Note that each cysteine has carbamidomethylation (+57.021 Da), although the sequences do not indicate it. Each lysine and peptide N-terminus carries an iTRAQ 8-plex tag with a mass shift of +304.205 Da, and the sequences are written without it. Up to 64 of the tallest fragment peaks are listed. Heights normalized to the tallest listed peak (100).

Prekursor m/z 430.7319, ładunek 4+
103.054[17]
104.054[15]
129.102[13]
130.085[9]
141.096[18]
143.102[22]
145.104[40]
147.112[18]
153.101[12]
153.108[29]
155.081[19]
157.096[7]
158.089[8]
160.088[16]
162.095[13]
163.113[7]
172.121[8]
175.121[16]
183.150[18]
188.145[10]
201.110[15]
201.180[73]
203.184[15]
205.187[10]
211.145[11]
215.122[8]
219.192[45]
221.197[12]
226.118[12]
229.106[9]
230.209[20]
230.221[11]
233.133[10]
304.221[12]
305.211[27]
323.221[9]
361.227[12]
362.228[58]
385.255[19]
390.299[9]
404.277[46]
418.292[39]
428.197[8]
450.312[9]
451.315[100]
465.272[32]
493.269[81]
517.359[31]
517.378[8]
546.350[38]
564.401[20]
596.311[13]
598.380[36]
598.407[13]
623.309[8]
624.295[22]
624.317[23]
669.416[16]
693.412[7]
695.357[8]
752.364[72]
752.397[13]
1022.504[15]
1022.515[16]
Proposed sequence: GMMAGPMAAFK
How sure: high
Other possibilities: none found
Precursor mass error: -8.5 ppm | Measured neutral mass: 1718.898 Da | Stretches of unproven order: A4-G5, P6-A8
Annotated peaks:
| m/z | ion |
|---|---|
| 451.315 | y1 |
| 493.269 | b2 |
| 752.364 | b5 |
| 362.228 | b1 |
| 598.380 | y2 |
| 465.272 | a2 |
| 305.211 | intact tag |
| 624.317 | b3 |
| 669.416 | y3 |
| 104.054 | imm(M) |
| 596.311 | a3 |
| 226.118 | internal AGP |

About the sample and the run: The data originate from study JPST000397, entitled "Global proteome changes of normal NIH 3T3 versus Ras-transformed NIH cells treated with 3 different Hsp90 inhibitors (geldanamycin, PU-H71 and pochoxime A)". Derived from Mus musculus. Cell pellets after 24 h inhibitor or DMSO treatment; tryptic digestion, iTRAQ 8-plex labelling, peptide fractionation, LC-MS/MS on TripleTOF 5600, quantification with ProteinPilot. Recorded for this sample: material: cultured fibroblast cells; time: 24 h treatment; medium: DMEM with 10% fetal bovine serum; mixed in run: normal NIH-3T3 and Ras-transformed NIH-3T3 cells treated with vehicle (DMSO), geldanamycin, PU-H71 or pochoxime A. Peptides were generated by digestion with trypsin. The instrument used was TripleTOF 5600.